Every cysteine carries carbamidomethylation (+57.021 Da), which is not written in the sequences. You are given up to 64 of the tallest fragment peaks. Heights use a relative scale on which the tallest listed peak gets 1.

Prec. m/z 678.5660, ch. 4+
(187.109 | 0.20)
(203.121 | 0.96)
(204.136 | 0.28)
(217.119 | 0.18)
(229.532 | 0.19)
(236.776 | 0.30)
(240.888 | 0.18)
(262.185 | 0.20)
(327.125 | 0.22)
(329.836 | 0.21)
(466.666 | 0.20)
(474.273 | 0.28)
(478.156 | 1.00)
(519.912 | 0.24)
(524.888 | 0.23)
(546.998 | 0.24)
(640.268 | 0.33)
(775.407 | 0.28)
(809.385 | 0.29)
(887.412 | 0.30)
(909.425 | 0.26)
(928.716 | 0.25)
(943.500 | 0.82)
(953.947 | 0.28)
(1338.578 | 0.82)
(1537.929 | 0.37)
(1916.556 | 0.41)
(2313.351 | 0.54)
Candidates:
1. MVDALQFHEEHGDVCPAQWEKGK, 60%
Neutral mass: 2710.235 Da
Peak identities: y2-NH3+ (187.109) | a2+ (203.121) | y2+ (204.136) | y6+ (775.407) | y8+ (943.500) | y16++ (953.947)

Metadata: Origin (species): Salmonella enterica subsp. enterica serovar Typhimurium str. 14028S. Recorded for this sample: strain: 14028s (NCTC 12023); genotype: wild type; material: whole cell lysate; treatment: growth temperature 20 °C; medium: LB medium. The proteins had been digested by trypsin. The peptides were measured on Q Exactive.